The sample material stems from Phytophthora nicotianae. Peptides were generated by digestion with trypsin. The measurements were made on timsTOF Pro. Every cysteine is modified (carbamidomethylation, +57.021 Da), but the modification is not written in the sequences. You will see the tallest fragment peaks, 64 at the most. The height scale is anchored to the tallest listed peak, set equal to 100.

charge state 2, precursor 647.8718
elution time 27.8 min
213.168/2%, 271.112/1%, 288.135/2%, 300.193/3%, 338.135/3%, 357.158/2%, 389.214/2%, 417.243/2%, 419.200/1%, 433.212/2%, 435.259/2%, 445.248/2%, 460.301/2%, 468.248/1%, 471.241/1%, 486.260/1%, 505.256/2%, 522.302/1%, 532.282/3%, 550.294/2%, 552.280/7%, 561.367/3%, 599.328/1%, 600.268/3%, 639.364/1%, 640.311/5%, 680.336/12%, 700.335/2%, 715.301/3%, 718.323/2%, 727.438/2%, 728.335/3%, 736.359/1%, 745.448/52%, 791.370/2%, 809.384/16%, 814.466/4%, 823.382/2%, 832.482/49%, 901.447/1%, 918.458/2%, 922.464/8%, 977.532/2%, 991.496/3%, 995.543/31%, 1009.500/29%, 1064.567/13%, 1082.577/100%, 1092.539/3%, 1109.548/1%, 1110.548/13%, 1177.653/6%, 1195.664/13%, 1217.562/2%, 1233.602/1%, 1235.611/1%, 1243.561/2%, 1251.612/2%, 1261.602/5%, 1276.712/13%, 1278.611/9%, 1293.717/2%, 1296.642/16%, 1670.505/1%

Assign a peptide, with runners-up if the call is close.
1. VLSYSPSTLSLK (99%)

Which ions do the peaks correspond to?
300.193 = b3, 338.135 = int. SYS, 445.248 = b4-H2O, 486.260 = int. PSTLS, 532.282 = b5-H2O, 550.294 = b5, 561.367 = y5, 727.438 = y7-H2O, 745.448 = y7, 814.466 = y8-H2O, 832.482 = y8, 977.532 = y9-H2O, 995.543 = y9, 1064.567 = y10-H2O, 1082.577 = y10, 1177.653 = y11-H2O, 1195.664 = y11
Likely interfering peptide: WTSLEQYVDR/2 at m/z 648.82, with 288.135 = b2, 389.214 = y3, 552.280 = y4, 680.336 = y5, 809.384 = y6, 922.464 = y7, 1009.500 = y8, 1110.548 = y9